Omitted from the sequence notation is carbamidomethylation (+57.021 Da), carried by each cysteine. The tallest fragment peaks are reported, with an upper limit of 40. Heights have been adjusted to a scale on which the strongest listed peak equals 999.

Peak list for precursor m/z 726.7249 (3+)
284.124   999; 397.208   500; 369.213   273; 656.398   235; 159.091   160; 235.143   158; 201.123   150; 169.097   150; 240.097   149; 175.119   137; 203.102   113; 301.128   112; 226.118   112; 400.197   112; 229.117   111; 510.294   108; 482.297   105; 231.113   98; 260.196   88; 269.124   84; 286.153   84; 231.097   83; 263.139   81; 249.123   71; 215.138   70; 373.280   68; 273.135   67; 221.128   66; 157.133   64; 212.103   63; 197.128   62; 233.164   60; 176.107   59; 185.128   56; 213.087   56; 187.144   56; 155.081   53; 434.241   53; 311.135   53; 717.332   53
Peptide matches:
* VYK[+43.0058]NWVFTEQALPADLIK: 40%
Ions assigned: y2 at 260.196 | y3 at 373.280 | y3^2 at 187.144 | y6 at 656.398 | b2 at 263.139 | b3 at 434.241 | b5-17 at 717.332 | a2 at 235.143 | imm. W at 159.091

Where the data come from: For digestion, trypsin was used. Peptide fragmentation: HCD.